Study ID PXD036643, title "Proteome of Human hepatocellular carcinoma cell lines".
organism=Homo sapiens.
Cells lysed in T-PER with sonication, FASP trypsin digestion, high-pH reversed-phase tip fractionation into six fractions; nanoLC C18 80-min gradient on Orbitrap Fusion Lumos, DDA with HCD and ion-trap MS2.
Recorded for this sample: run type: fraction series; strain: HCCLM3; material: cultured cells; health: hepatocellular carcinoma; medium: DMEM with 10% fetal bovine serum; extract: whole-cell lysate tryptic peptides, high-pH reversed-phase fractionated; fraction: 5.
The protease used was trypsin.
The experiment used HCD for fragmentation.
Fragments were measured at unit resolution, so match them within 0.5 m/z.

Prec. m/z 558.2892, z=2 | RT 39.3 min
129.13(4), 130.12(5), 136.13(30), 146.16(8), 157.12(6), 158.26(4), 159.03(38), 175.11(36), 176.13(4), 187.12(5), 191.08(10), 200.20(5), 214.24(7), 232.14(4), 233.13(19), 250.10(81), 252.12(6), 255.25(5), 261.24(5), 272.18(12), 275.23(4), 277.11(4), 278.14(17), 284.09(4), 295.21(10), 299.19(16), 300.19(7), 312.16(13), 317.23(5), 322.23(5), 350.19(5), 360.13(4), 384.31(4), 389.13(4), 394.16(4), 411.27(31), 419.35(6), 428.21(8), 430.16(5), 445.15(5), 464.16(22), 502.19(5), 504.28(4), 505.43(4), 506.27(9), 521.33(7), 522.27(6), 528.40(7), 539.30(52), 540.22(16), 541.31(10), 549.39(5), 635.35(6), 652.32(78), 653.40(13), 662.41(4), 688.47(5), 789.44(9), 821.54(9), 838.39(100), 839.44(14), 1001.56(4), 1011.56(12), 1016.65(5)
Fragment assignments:
  175.11 y1
  312.16 y2
  411.27 y3
  539.30 y4
  652.32 y5
  838.39 y6
  1001.56 y7
  278.14 b2
  464.16 b3
  157.12 y1-18
  295.21 y2-17
  394.16 y3-17
  635.35 y5-17
  250.10 a2
  136.13 imm(Y)
  159.03 imm(W)
  540.22 y4 13C
  653.40 y5 13C
  839.44 y6 13C
Likeliest peptide: NYWIQVHR - 99%
Formula: C52H74N16O12
Precursor error: -3.0 ppm
Backbone bonds with an ion: 7 of 7
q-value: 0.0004
Source protein: Partitioning defective 3 homolog (PARD3, Q8TEW0)
Protein positions: 43-50
Neutral mass: 1114.564 Da
Specificity: one end was not made by the enzyme